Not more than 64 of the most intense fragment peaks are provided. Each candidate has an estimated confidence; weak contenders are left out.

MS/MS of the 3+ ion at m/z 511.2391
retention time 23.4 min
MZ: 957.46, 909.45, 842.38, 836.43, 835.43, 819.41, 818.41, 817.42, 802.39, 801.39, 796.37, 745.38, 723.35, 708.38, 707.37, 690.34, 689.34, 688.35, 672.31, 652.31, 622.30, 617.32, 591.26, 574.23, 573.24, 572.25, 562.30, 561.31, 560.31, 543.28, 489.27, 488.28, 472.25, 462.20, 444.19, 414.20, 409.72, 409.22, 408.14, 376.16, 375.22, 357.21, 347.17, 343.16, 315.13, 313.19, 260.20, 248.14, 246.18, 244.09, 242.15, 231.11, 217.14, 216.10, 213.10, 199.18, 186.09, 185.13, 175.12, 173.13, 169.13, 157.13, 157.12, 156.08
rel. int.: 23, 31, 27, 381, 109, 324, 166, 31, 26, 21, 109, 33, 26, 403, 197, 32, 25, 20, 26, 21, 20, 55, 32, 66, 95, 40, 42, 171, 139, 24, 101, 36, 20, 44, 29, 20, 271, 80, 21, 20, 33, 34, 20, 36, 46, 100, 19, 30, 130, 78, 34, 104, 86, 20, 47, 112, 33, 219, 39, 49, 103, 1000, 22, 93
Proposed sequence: IMNESPHAYLYGH [likely]
Neutral mass: 1530.695 Da
Explained peaks:
mz,ion
156.08,y1
213.10,y2
376.16,y3
652.31,y5
723.35,y6
957.46,y8
672.31,b6
217.14,a2

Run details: Conditions of this sample: organism: Plasmodium falciparum; strain: NF54; extract: streptavidin pull-down of biotinylated proteins; method: nanoLC-MS/MS Orbitrap Exploris 480 DDA positive mode. Proteins were cut into peptides with trypsin. Fragmentation was carried out by HCD.